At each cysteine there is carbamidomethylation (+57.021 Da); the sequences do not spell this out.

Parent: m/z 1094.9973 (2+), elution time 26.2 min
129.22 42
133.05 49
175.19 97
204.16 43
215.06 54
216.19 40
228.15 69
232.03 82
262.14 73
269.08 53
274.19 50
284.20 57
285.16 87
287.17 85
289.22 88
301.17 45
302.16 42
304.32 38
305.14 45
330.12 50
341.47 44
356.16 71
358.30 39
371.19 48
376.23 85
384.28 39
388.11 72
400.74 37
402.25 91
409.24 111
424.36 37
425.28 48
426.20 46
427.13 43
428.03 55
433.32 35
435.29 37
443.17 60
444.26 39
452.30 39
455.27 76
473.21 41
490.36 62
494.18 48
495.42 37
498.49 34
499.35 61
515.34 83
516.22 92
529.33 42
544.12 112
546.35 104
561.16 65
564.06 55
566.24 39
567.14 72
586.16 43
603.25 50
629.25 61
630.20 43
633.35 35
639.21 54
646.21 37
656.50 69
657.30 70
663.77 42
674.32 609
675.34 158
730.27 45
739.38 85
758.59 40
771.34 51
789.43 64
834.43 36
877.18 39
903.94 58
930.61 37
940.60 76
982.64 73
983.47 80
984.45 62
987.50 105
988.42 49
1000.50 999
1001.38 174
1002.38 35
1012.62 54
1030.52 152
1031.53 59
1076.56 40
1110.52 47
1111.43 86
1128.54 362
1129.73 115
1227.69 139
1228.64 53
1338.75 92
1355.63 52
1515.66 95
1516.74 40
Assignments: 175.19 is y1 +R; 262.14 is y2 +S; 409.24 is y3 +F; 546.35 is y4 +H; 789.43 is y6 +DQ; 1000.50 is y8 +PN; 1128.54 is y9 +K; 1227.69 is y10 +V; 1355.63 is y11 +Q; 232.03 is b2 +AC; 376.23 is b4 +SG; 561.16 is b6 +AN; 834.43 is b8 +IC; 529.33 is y4-17; 771.34 is y6-18; 983.47 is y8-17; 1110.52 is y9-18; 1338.75 is y11-17; 301.17 is b3-18; 544.12 is b6-17; 204.16 is a2; 674.32 is y5 or b7; 1515.66 is b14 or y12; 984.45 is y8-17 M+1; 1001.38 is y8 M+1; 1129.73 is y9 M+1; 1228.64 is y10 M+1
Assignment: ACSGANICQVKPNDQHFSR (confident)
PTMs: only the fixed ones
Elemental formula: C89H141N31O30S2
Calculated monoisotopic mass: 2187.9902 Da
Share of listed intensity explained: 48%
Backbone bonds with an ion: 12 of 18
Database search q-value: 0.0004
Source protein: Cation-independent mannose-6-phosphate receptor (IGF2R, P11717)
Precursor neutral mass: 2187.980 Da
Specificity: one end was not made by the enzyme

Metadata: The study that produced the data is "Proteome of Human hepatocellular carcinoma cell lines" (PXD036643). In terms of species, the sample is from Homo sapiens. Cells lysed in T-PER with sonication, FASP trypsin digestion, high-pH reversed-phase tip fractionation into six fractions; nanoLC C18 80-min gradient on Orbitrap Fusion Lumos, DDA with HCD and ion-trap MS2. Recorded for this sample: run type: fraction series; strain: HCCLM3; material: cultured cells; health: hepatocellular carcinoma; medium: DMEM with 10% fetal bovine serum; extract: whole-cell lysate tryptic peptides, high-pH reversed-phase fractionated; fraction: 4. Proteins were subjected to digestion with trypsin. Fragmentation: HCD. Fragments were measured at unit resolution, so match them within 0.5 m/z.